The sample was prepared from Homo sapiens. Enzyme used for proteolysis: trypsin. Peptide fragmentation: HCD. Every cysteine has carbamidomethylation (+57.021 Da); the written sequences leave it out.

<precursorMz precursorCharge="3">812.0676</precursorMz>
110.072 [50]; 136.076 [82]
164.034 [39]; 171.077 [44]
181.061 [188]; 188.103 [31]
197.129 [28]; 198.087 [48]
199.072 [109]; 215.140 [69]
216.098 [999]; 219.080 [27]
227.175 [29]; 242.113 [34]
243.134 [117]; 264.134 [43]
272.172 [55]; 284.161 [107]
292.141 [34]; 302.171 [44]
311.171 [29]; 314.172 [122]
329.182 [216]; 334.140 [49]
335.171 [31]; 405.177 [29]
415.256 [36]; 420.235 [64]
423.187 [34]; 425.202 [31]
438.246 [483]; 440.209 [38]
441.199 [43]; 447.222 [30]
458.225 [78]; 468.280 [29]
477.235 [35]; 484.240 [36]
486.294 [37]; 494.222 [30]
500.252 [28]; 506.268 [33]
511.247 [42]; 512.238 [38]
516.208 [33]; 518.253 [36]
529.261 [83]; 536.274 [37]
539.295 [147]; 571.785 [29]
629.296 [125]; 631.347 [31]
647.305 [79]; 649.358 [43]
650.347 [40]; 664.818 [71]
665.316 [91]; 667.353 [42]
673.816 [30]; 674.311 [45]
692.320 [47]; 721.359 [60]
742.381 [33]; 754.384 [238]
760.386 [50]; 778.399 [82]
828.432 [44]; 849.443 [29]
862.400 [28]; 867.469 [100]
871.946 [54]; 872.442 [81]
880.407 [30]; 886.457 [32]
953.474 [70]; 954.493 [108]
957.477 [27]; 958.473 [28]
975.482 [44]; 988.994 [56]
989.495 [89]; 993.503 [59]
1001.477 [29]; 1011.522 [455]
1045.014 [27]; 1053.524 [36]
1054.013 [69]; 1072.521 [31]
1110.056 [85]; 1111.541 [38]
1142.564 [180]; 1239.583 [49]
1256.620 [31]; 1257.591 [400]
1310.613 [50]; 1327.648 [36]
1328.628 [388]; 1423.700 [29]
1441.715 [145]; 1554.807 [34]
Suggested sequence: SQLEAYSTLLAN(+0.98)MGSLSQTPGHK - confident, 99%
Chemical formula: C104H168N28O37S
Monoisotopic mass: 2433.1846 Da
Precursor error: -1.5 ppm
Protein match: Ataxin-1 (ATXN1, P54253)
Taxon: Homo sapiens
Residues the ladder does not order: S1-Q2, P20-K23
What each peak is:
- 110.072: Imm-H
- 136.076: Imm-Y
- 188.103: a2
- 197.129: int TL-H2O
- 198.087: b2-H2O
- 199.072: b2-NH3
- 215.140: int TL
- 216.098: b2
- 227.175: int LL
- 243.134: int LE
- 284.161: int STL-H2O
- 292.141: int PGH
- 302.171: int STL
- 311.171: b3-H2O
- 314.172: int LEA
- 329.182: b3
- 415.256: int STLL
- 420.235: y4-H2O
- 423.187: int AYST
- 438.246: y4
- 441.199: b4-NH3
- 458.225: b4
- 477.235: int LEAY
- 506.268: y10^2
- 511.247: b5-H2O
- 512.238: b5-NH3
- 529.261: b5
- 539.295: y5
- 571.785: y11^2
- 629.296: y12^2
- 664.818: y13^2
- 665.316: y13^2 13C
- 667.353: y6
- 674.311: b6-H2O
- 692.320: b6
- 721.359: y14^2
- 754.384: y7
- 828.432: y16^2
- 862.400: b8-H2O
- 867.469: y8
- 871.946: y17^2
- 872.442: y17^2 13C
- 880.407: b8
- 953.474: y18^2
- 954.493: y9
- 975.482: b9-H2O
- 988.994: y19^2
- 989.495: y19^2 13C
- 1011.522: y10
- 1110.056: y21^2
- 1142.564: y11
- 1239.583: y12-H2O
- 1257.591: y12
- 1310.613: y13-H2O
- 1328.628: y13
- 1441.715: y14
- 1554.807: y15